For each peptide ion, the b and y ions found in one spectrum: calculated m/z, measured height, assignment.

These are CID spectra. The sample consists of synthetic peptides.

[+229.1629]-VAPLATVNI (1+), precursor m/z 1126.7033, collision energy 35
329.239	60	b1
400.276	320	b2
497.328	60	b3
517.298	20	y5
610.413	360	b4
681.450	539	b5
727.435	340	y7
782.497	689	b6
798.472	310	y8
881.566	769	b7
995.609	999	b8

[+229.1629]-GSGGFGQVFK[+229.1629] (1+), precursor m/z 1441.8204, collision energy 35
431.245	20	b3
488.267	60	b4
523.344	260	y2
622.413	170	y3
635.335	130	b5
692.357	130	b6
750.471	60	y4
807.493	270	y5
820.415	999	b7
919.484	899	b8
954.561	140	y6
1011.582	160	y7
1066.552	909	b9
1068.604	340	y8
1155.636	350	y9

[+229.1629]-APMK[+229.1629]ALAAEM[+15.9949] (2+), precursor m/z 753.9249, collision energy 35
301.207	130	b1
437.170	10	y4
479.301	80	b5^2+
529.301	10	b3
535.843	240	b6^2+
550.254	10	y5
571.362	410	b7^2+
603.825	60	y9^2+
606.881	300	b8^2+
671.402	999	b9^2+
886.558	20	b4
957.596	30	b5
978.549	10	y7
1070.680	50	b6
1141.717	50	b7
1206.642	160	y9
1212.754	30	b8
1341.797	10	b9

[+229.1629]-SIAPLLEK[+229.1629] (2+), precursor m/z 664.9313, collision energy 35
317.202	170	b1
376.276	190	y1
430.286	350	b2
501.323	619	b3
505.318	160	y2
598.376	20	b4
618.402	130	y3
711.460	90	b5
731.486	40	y4
824.544	130	b6
828.539	999	y5
899.576	400	y6
953.587	180	b7
1012.660	140	y7

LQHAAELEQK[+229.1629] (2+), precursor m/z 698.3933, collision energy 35
242.150	10	b2
376.276	180	y1
379.209	60	b3
450.246	80	b4
504.334	140	y2
509.293	10	y7^2+
521.283	120	b5
577.822	999	y8^2+
633.377	310	y3
650.326	230	b6
746.461	170	y4
763.410	140	b7
875.504	160	y5
892.452	80	b8
946.541	310	y6
1017.578	160	y7
1020.511	120	b9
1154.637	90	y8